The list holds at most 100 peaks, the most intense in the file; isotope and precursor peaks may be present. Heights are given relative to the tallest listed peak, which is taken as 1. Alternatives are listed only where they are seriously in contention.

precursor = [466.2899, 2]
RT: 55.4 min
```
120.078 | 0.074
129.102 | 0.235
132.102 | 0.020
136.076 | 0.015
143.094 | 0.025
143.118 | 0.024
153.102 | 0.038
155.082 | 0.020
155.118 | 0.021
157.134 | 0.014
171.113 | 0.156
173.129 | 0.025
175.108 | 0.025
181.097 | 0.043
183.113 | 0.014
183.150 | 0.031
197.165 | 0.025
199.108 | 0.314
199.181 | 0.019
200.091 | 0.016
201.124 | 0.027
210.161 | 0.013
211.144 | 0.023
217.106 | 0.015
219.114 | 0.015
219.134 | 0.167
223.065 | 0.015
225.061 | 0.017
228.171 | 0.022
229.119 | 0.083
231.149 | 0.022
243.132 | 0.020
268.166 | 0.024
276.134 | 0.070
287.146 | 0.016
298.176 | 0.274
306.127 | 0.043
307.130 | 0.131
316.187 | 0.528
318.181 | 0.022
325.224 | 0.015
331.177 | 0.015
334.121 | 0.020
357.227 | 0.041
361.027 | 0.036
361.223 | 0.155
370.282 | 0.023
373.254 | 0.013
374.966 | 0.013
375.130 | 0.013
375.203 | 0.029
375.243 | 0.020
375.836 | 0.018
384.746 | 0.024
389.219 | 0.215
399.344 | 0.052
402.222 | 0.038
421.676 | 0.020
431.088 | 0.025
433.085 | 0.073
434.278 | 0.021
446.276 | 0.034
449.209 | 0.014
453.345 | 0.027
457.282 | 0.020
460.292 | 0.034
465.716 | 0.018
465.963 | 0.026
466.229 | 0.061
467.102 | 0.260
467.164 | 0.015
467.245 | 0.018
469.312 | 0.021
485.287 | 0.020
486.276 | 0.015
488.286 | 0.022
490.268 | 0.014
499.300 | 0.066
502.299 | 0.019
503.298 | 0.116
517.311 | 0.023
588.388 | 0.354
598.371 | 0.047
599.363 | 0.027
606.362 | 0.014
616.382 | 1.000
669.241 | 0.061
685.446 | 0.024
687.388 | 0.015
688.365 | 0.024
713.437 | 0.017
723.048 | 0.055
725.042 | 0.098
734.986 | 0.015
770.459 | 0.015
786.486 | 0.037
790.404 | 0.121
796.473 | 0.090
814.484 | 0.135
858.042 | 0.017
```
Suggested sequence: KVFAGIPTV - 0.99
Modifications: none
Monoisotopic mass: 930.5539 Da
Bond coverage: 7 of 8
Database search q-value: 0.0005
Protein's organism: Homo sapiens
Precursor neutral mass: 930.565 Da
Peak identities: y2 219.134, y3 316.187, b2 228.171, b3 375.243, b4 446.276, b5 503.298, b6 616.382, b7 713.437, b8 814.484, y2-H2O 201.124, y3-H2O 298.176, b2-H2O 210.161, b2-NH3 211.144, b5-H2O 485.287, b5-NH3 486.276, b6-H2O 598.371, b8-H2O 796.473, a6 588.388, a8 786.486, p-H2O²⁺ 457.282, internal GI-CO 143.118, internal GI 171.113, internal PT-H2O 181.097, internal PT 199.108, internal FA 219.114, internal GIP 268.166, internal FAG 276.134, internal VFA 318.181, internal VFAG 375.203, internal FAGI 389.219

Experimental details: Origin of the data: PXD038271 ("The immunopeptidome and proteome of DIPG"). The sample derives from Homo sapiens. Sample conditions: strain: SU-DIPG35; material: cultured cells; health: diffuse intrinsic pontine glioma; medium: tumor stem medium; extract: HLA-A2 peptide pull-down (BB7.2); method: Q Exactive Plus, nanoLC-MS/MS DDA. Take into account that no protease digestion was applied to these peptides.